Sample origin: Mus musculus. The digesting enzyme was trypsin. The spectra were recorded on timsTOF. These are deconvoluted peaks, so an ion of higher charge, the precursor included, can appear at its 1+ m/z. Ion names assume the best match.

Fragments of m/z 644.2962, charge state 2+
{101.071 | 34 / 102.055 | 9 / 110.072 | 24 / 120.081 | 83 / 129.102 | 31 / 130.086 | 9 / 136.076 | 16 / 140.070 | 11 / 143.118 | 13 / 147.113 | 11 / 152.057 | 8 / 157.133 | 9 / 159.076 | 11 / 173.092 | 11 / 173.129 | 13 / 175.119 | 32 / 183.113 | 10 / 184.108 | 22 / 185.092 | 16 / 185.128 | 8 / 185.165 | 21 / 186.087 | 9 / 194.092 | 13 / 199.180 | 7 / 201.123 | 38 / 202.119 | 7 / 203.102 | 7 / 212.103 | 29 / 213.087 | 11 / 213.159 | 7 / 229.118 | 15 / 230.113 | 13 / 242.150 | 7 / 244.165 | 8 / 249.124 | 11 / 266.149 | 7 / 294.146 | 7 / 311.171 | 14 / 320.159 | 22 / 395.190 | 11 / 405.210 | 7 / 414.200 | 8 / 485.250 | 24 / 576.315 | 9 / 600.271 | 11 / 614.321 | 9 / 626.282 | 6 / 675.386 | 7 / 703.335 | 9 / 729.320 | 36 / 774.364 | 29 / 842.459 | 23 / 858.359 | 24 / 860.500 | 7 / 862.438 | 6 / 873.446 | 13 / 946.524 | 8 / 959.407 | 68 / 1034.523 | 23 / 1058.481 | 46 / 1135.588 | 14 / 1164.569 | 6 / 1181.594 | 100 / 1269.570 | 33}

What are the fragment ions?
175.119 is y1 +R, 485.250 is y3 +FY, 600.271 is y4 +D, 729.320 is y5 +E, 858.359 is y6 +E, 959.407 is y7 +T, 1058.481 is y8 +V, 230.113 is b2 +QT, 212.103 is b2-H2O, 213.087 is b2-NH3, 311.171 is b3-H2O, 101.071 is a1, 202.119 is a2, 102.055 is immonium E, 120.081 is immonium F, 136.076 is immonium Y

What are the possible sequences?
QTVTEEDFYR [very strong, 99%]

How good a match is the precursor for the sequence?
theoretical_mz=644.2962; error=0.0 ppm.

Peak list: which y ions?
y1, y3, y4, y5, y6, y7 and y8.

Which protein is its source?
Bile salt-activated lipase (Cel, Q64285), residues 357 to 366.